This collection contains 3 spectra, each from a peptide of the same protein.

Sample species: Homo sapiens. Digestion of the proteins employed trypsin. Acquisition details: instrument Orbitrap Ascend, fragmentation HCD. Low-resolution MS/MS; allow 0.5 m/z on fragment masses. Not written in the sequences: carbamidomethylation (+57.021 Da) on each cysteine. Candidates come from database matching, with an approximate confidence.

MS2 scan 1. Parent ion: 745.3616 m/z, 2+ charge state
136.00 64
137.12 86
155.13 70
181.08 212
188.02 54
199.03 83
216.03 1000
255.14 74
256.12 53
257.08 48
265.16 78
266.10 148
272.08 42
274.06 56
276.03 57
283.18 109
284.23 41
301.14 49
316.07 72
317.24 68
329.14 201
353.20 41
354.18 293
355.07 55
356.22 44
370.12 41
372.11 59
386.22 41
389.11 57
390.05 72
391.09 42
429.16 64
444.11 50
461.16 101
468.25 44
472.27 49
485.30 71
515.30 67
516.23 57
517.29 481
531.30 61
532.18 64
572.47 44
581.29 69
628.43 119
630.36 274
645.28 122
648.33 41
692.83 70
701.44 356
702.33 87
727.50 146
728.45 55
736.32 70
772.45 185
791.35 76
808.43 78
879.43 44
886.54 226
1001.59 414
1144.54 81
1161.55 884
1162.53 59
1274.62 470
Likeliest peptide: SQICDNAALYAQK[Label:13C(6)15N(2)] - very strong, 99%
Fragment ions: 136.00 [imm. Y], 137.12 [y1-H2O], 155.13 [y1], 188.02 [a2], 199.03 [b2-NH3], 216.03 [b2], 265.16 [y2-H2O], 266.10 [y2-NH3], 283.18 [y2], 301.14 [a3], 329.14 [b3], 354.18 [y3], 355.07 [y3 13C], 461.16 [a4], 472.27 [b4-NH3], 517.29 [y4], 581.29 [y10++], 630.36 [y5], 701.44 [y6], 702.33 [y6 13C], 736.32 [precursor-H2O++], 772.45 [y7], 886.54 [y8], 1001.59 [y9], 1144.54 [y10-NH3], 1161.55 [y10], 1162.53 [y10 13C], 1274.62 [y11]

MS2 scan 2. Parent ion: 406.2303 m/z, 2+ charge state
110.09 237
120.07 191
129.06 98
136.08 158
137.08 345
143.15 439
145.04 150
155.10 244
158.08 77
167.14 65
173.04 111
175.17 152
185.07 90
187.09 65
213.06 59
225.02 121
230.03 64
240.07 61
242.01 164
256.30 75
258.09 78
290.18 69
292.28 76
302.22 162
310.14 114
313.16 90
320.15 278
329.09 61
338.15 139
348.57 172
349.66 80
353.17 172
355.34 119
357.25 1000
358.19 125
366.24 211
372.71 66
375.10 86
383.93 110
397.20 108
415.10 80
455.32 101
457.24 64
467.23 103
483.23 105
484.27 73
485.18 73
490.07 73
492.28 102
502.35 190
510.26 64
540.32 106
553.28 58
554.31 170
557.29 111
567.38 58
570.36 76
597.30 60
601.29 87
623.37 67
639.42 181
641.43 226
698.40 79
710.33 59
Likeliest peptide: TAHSLFK[Label:13C(6)15N(2)] - very strong, 99%
Fragment ions: 110.09 [imm. H], 120.07 [imm. F], 137.08 [y1-H2O], 145.04 [a2], 155.10 [y1 or b2-H2O], 173.04 [b2], 292.28 [b3-H2O], 302.22 [y2], 310.14 [b3], 492.28 [b5-H2O], 502.35 [y4], 510.26 [b5], 639.42 [y5], 710.33 [y6]

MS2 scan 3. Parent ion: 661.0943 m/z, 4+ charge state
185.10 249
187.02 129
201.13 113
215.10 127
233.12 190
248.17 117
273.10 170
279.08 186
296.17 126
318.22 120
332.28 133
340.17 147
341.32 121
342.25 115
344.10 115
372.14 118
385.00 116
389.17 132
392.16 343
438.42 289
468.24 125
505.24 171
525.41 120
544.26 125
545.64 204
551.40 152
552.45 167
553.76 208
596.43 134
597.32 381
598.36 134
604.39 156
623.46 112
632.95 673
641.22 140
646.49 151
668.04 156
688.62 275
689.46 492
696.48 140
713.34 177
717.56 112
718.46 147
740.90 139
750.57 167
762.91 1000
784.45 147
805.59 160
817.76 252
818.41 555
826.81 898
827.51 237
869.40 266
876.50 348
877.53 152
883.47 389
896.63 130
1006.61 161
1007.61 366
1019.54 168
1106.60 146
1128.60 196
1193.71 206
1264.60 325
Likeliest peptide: YDLLVSNAIQFLASVCER[Label:13C(6)15N(4)]PHYK[Label:13C(6)15N(2)] - very strong, 99%
Fragment ions: 279.08 [b2], 318.22 [y2], 392.16 [b3], 505.24 [b4], 553.76 [y8++], 597.32 [y9++], 604.39 [b5], 632.95 [b11++], 689.46 [y11++ or b12++], 713.34 [y18+++], 718.46 [y5], 762.91 [y12++], 818.41 [b15++], 826.81 [y13++ or y21+++], 876.50 [b8], 877.53 [b8 13C], 883.47 [y14++], 1007.61 [y7], 1019.54 [y17++], 1106.60 [y8], 1193.71 [y9], 1264.60 [y10 or b11]

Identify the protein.
Exportin-2 (CSE1L, P55060).

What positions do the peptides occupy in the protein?
TAHSLFK (152-158), SQICDNAALYAQK (269-281), YDLLVSNAIQFLASVCERPHYK (310-331).

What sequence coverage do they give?
42 of 971 residues (4%).